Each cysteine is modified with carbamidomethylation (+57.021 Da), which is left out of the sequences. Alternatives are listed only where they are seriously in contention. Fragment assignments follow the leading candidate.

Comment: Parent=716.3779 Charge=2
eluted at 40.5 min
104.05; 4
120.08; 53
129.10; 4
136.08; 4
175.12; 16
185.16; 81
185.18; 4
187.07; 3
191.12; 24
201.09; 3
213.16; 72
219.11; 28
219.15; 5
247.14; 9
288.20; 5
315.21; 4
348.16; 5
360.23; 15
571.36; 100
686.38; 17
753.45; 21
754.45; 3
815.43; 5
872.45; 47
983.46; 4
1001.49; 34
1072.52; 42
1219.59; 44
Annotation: 175.12 y1, 288.20 y2, 571.36 y5, 686.38 y6, 815.43 y7, 872.45 y8, 1001.49 y9, 1072.52 y10, 1219.59 y11, 213.16 b2, 360.23 b3, 185.16 a2, 187.07 int(EG), 191.12 int(FA-CO), 201.09 int(AE), 219.11 int(FA), 219.15 int(VF-CO), 247.14 int(VF), 348.16 int(FAE), 120.08 immonium F
Interpretation: IVFAEGEDPSVIR
P(correct): 99%
Not ruled out: n/a
PTMs: none
Formula: C64H102N16O21
Precursor mass error: +0.5 ppm
Explained intensity: 93%
Protein: NADP-dependent malic enzyme (CCNA_03663, A0A0H3CFK2)
Residues: 454-466
Organism: Caulobacter vibrioides
Order not fixed by the main ion series: I1-V2, P9-V11

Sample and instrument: Source organism: Caulobacter vibrioides. Recorded for this sample: strain: NA1000 derivative; material: cells; extract: anti-FLAG co-immunoprecipitation after formaldehyde crosslinking. Digestion: trypsin. Spectra from Q Exactive Plus, fragmentation method HCD.